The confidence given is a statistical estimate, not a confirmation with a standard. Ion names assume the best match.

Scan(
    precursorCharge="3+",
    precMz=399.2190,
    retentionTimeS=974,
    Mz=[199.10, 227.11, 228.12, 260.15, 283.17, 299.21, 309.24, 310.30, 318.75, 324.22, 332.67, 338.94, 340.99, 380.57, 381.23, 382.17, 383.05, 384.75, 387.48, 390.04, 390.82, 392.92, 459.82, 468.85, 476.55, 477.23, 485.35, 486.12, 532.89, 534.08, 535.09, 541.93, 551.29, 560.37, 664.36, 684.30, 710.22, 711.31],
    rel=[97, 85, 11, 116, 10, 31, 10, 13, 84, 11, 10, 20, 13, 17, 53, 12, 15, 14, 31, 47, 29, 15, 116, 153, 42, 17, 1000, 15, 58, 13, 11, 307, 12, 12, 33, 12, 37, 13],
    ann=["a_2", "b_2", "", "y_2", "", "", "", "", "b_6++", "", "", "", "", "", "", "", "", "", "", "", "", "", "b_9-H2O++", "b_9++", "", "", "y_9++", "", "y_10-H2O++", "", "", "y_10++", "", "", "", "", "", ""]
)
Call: ILSNHAGQDLK (99%)
Monoisotopic mass: 1194.6357 Da | Mass error: -0.4 ppm | Share of listed intensity explained: 78% | Cleavages seen: 4 of 10 | Precursor neutral mass: 1194.635 Da | Order taken from the database: S3-A6, G7-D9, L10-K11

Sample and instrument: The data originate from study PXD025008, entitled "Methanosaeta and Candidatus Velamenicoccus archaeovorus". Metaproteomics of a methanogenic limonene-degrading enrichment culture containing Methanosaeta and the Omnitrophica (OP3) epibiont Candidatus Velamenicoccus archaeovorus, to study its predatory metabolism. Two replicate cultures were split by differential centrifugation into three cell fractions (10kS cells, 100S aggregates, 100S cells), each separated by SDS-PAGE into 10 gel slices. The digest was prepared with trypsin. Mass spectrometer: LTQ Orbitrap Velos. Fragmentation method: CID. Fragment masses are of low resolution, good to about 0.5 m/z.